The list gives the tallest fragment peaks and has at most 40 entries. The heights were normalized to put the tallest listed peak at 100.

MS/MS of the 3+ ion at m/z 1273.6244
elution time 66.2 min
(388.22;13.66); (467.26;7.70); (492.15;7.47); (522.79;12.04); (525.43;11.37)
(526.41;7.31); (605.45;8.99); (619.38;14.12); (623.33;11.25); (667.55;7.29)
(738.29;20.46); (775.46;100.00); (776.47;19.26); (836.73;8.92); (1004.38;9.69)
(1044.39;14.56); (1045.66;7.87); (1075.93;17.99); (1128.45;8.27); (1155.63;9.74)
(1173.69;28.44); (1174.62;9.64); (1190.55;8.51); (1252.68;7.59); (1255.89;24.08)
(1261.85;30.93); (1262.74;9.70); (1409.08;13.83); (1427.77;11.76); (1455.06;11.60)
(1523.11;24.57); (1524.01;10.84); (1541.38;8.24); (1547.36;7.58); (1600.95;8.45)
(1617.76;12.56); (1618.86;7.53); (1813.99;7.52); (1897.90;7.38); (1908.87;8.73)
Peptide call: N[+0.9840]GVHTLDHEWAENLPVTFAAEVVDEPGNHIPR[+0.9840]PR (prob. 0.75); or N[+0.9840]GVHTLDHEWAENLPVTFAAEVVDEPGN[+0.9840]HIPRPR (prob. 0.05)
From protein: 3-oxoacyl-ACP synthase (L860_07715, A0A9X5LSS4) | Location: 31-64 | Protein's organism: Cutibacterium granulosum
Peak annotations, assuming the first:
492.15 b5-H2O
522.79 y9 2+
605.45 b6-H2O
623.33 b6
738.29 b7
1004.38 b9
1044.39 y9 or y19-H2O 2+
1155.63 y10-H2O
1173.69 y10
1174.62 y10 isotope
1190.55 b10
1261.85 b11
1262.74 b11 isotope
1427.77 b26-H2O 2+
1541.38 y27 2+
1617.76 b14
1618.86 b14 isotope
1897.90 b17-NH3

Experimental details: The material is from Cutibacterium granulosum DSM 20700. Proteins were proteolysed with trypsin. The peptide ions were fragmented by CID; the mass spectrometer was Orbitrap Fusion Lumos. Low-resolution MS/MS; allow 0.5 m/z on fragment masses.